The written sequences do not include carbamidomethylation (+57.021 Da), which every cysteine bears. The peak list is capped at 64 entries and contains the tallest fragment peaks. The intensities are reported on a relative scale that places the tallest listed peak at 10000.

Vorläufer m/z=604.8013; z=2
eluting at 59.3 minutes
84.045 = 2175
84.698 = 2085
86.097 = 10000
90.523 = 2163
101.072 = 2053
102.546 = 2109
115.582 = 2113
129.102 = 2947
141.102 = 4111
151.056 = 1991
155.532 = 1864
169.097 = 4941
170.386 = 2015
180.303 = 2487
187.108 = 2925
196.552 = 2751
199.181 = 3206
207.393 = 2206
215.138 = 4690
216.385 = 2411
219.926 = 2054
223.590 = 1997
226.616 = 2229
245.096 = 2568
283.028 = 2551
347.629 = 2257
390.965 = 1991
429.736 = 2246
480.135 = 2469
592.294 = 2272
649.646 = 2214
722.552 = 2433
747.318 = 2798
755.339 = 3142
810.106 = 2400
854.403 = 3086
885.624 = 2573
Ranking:
* VSPAVFSENMK: highly likely
Calculated mass: 1207.5907 Da
Error: -2.2 ppm
Backbone bonds with an ion: 3 of 10
From protein: Hydroxymethylglutaryl-CoA synthase (HMGCS1, A0A671Y364)
Observed mass: 1207.588 Da
Residues the ladder does not order: V1-S2, P3-A4, F6-K11
Fragment ions:
84.045 = 2175 E-H2O immonium
84.698 = 2085 unknown
86.097 = 10000 unknown
90.523 = 2163 unknown
101.072 = 2053 unknown
102.546 = 2109 unknown
115.582 = 2113 unknown
129.102 = 2947 y1-H2O
141.102 = 4111 unknown
151.056 = 1991 unknown
155.532 = 1864 unknown
169.097 = 4941 b2-H2O
170.386 = 2015 unknown
180.303 = 2487 unknown
187.108 = 2925 b2
196.552 = 2751 unknown
199.181 = 3206 unknown
207.393 = 2206 unknown
215.138 = 4690 unknown
216.385 = 2411 unknown
219.926 = 2054 unknown
223.590 = 1997 unknown
226.616 = 2229 unknown
245.096 = 2568 unknown
283.028 = 2551 unknown
347.629 = 2257 unknown
390.965 = 1991 unknown
429.736 = 2246 unknown
480.135 = 2469 unknown
592.294 = 2272 unknown
649.646 = 2214 unknown
722.552 = 2433 unknown
747.318 = 2798 unknown
755.339 = 3142 y6
810.106 = 2400 unknown
854.403 = 3086 y7
885.624 = 2573 unknown

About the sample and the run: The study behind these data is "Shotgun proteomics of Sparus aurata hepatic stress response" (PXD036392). Material from Sparus aurata was analysed. Protease: trypsin. Acquired on Q Exactive.